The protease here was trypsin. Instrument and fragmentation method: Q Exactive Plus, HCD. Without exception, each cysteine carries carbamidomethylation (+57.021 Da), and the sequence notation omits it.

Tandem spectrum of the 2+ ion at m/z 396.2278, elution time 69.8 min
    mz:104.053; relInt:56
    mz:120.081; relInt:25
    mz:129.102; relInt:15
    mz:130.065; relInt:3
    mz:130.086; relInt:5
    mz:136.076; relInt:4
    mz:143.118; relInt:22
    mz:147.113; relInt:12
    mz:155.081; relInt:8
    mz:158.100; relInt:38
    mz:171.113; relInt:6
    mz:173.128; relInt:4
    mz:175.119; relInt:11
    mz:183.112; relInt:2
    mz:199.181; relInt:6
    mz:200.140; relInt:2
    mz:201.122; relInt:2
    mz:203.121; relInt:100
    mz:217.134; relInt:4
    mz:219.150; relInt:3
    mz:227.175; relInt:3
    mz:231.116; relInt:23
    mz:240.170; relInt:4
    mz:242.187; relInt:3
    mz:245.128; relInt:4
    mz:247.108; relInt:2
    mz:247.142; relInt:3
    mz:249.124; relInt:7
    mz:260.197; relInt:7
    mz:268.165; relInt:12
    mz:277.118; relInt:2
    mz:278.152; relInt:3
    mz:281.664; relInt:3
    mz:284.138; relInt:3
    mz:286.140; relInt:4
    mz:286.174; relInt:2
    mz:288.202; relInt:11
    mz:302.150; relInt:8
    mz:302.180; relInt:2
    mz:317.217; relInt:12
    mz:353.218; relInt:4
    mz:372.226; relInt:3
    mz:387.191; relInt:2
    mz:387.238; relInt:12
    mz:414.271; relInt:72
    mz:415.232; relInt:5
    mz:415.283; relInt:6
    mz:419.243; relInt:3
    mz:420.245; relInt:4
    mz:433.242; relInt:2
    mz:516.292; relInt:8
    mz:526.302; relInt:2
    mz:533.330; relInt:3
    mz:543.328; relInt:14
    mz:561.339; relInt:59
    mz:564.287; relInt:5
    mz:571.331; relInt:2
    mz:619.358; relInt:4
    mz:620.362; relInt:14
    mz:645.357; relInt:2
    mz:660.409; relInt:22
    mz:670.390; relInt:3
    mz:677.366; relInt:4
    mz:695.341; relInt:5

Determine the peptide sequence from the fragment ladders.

Given a precursor m/z of 396.2278 and a charge of 2+, the neutral mass equals 790.441 Da.

y series read C-terminus first; origin at water plus a proton (19.018):
y1 147.113: +128.095 = K
y2 260.197: +113.084 = L/I
y3 317.217: +57.020 = G
y4 414.271: +97.054 = P
y5 561.339: +147.068 = F
y6 660.409: +99.070 = V
MH+ minus the last y ion: 131.04 = M

Peptide match MVFPGLK; calc. mass 790.441 Da. The ladders do not distinguish L from I.

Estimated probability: 0.99
Explained peaks: 147.113 -> y1, 260.197 -> y2, 317.217 -> y3, 414.271 -> y4, 561.339 -> y5, 660.409 -> y6, 231.116 -> b2, 129.102 -> y1-H2O, 130.086 -> y1-NH3, 242.187 -> y2-H2O, 203.121 -> a2, 143.118 -> GL-CO internal, 155.081 -> PG internal, 171.113 -> GL internal, 217.134 -> FP-CO internal, 219.150 -> VF-CO internal, 245.128 -> FP internal, 247.142 -> VF internal, 268.165 -> PGL internal, 302.150 -> FPG internal, 415.232 -> FPGL internal, 104.053 -> imm. M, 120.081 -> imm. F